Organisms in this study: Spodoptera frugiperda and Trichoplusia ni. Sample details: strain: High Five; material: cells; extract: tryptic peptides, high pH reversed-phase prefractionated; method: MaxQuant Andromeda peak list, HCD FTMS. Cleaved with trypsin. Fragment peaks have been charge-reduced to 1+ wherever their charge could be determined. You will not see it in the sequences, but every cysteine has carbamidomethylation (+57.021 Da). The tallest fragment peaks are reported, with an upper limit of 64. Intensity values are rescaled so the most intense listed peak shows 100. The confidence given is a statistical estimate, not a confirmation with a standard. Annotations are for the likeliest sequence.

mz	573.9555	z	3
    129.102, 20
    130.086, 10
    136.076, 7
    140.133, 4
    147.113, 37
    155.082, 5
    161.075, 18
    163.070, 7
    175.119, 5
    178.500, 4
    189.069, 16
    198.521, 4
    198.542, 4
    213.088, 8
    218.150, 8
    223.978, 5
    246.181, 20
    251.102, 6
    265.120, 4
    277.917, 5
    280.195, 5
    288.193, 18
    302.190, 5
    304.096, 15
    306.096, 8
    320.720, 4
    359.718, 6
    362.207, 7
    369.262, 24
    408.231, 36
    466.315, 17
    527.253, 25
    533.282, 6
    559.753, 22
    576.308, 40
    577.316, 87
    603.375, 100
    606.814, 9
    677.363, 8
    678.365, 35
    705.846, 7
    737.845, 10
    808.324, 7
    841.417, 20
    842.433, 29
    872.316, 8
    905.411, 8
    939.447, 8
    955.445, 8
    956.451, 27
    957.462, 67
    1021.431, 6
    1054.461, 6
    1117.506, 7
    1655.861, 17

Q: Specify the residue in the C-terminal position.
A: Lysine (K).

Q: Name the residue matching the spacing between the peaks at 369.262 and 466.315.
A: The spacing of 97.053 matches proline (P), whose residue mass is 97.053.

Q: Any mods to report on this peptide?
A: Reportable modification: yes; deamidation on N7 and oxidation on M11.

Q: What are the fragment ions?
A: 147.113: y1 | 246.181: y2 | 905.411: y7 | 369.262: b3 | 466.315: b4 | 603.375: b5 | 302.190: b5++ | 408.231: b7++ | 533.282: b9++ | 606.814: b10++ | 737.845: b12++ | 129.102: y1-H2O | 130.086: y1-NH3 | 841.417: y7-CH4SO | 136.076: imm Y

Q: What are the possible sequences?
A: RLVPHPN[+0.9840]SYFM[+15.9949]DVK
P(correct): 98%